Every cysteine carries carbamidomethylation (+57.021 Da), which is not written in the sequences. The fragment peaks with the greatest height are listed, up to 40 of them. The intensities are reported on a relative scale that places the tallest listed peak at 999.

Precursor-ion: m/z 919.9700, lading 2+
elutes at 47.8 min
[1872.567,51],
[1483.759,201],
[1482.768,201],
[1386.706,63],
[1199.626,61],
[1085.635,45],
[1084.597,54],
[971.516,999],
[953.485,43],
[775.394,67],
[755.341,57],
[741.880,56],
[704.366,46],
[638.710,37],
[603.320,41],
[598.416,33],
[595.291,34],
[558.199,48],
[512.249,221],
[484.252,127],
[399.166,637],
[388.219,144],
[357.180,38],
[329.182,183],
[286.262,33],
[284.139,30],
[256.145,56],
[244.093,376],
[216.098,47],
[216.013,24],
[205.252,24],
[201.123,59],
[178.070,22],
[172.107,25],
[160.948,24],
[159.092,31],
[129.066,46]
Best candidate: GADIPWDIPVATNTPSGK
Match confidence: confident
Mods: none
Monoisotopic mass: 1837.9210 Da
Mass error: +2.4 ppm
Explained intensity: 84%
Protein match: Sialic acid-binding Ig-like lectin 12 (SIGLEC12, Q96PQ1)
Protein positions: 194-211
Protein's organism: Homo sapiens
Residues whose order the peaks leave open: G1-A2, P5-W6, P9-V10, N13-T14, P15-K18
Labelled peaks: y4 = 388.219; y6 = 603.320; y7 = 704.366; y8 = 775.394; y10 = 971.516; y11 = 1084.597; y12 = 1199.626; y14 = 1482.768; y14^2 = 741.880; b2 = 129.066; b3 = 244.093; b4 = 357.180; b7 = 755.341; a3 = 216.098; a4 = 329.182; internal-PW-28 = 256.145; internal-PW = 284.139; internal-PWD = 399.166; internal-DIPW = 512.249; immonium W = 159.092; y14 isotope = 1483.759

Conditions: Source species: Homo sapiens. The spectra were recorded with HCD fragmentation.